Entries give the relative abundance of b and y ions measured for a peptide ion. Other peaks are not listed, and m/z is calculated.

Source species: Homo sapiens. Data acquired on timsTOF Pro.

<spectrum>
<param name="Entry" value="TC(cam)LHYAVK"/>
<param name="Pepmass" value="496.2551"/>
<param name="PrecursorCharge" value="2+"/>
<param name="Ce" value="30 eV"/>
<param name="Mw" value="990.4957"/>
<m_z>317.2183 480.2816 512.2286 617.3406 675.2919 730.4246 746.3290 845.3975 890.4553</m_z>
<ab>16 100 85 29 82 44 28 40 34</ab>
<annotation>"y3" "y4" "b4" "y5" "b5" "y6" "b6" "b7" "y7"</annotation>
</spectrum>

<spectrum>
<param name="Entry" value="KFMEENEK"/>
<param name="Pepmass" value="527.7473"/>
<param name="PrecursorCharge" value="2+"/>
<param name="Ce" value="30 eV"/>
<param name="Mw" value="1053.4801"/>
<m_z>276.1554 276.1707 519.2409 779.3240 779.3392 926.3924</m_z>
<ab>71 99 88 100 31 52</ab>
<annotation>"y2" "b2" "y4" "y6" "b6" "y7"</annotation>
</spectrum>

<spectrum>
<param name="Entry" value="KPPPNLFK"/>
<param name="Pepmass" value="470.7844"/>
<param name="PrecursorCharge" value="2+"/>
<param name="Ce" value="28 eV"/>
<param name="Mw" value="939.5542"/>
<m_z>407.2653 521.3082 534.3035 618.3610 647.3875 715.4138 794.4559 812.4665</m_z>
<ab>11 53 18 9 16 100 27 18</ab>
<annotation>"y3" "y4" "b5" "y5" "b6" "y6" "b7" "y7"</annotation>
</spectrum>

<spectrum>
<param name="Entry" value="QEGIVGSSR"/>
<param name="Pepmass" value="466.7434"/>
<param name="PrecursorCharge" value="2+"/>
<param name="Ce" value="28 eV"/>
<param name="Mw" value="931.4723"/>
<m_z>349.1830 406.2045 505.2729 618.3569 675.3784 804.4210</m_z>
<ab>31 35 100 32 41 41</ab>
<annotation>"y3" "y4" "y5" "y6" "y7" "y8"</annotation>
</spectrum>

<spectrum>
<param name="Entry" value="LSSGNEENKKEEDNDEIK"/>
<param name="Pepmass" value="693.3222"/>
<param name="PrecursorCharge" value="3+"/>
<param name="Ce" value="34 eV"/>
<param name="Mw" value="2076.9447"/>
<m_z>389.2395 459.2198 608.7938 618.3093 681.3308 733.3363 745.8521 810.3734 845.3635 862.3788 867.3948 895.9056 909.8848 939.4216 966.4269 982.9376 991.4214 1087.5378 1119.5165 1247.6113</m_z>
<ab>46 14 50 53 38 39 39 51 31 56 30 34 31 31 62 100 36 28 17 34</ab>
<annotation>"y3" "b5" "b11(2+)" "y5" "y11(2+)" "y6" "y12(2+)" "y13(2+)" "b15(2+)" "y7" "y14(2+)" "y15(2+)" "b16(2+)" "y16(2+)" "b17(2+)" "y17(2+)" "y8" "b10" "y9" "y10"</annotation>
</spectrum>

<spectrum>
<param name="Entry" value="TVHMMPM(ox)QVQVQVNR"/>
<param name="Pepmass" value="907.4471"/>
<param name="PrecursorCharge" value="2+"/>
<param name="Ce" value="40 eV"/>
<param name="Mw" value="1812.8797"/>
<m_z>338.1823 469.2228 516.2889 600.2632 615.3573 697.3160 842.4843 1117.5782 1214.6310 1345.6715 1476.7120</m_z>
<ab>78 63 42 100 12 65 6 7 56 24 36</ab>
<annotation>"b3" "b4" "y4" "b5" "y5" "b6" "y7" "y9" "y10" "y11" "y12"</annotation>
</spectrum>

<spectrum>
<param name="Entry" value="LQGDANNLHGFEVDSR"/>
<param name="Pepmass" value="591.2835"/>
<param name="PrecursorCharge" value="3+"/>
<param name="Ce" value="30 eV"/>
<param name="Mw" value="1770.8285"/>
<m_z>242.1499 262.1510 299.1714 473.7225 476.2463 530.2645 587.2860 599.2784 605.2889 644.3074 679.8260 713.3213 737.3395 752.3574 765.8502 799.3657 809.3788 829.8795 946.4377 1059.5217 1173.5647 1296.5967</m_z>
<ab>63 45 37 90 42 54 43 50 53 61 55 32 50 36 100 20 63 38 37 29 33 41</ab>
<annotation>"b2" "y2" "b3" "y8(2+)" "y4" "y9(2+)" "y10(2+)" "b6" "y5" "y11(2+)" "y12(2+)" "b7" "y13(2+)" "y6" "y14(2+)" "b15(2+)" "y7" "y15(2+)" "y8" "y9" "y10" "b12"</annotation>
</spectrum>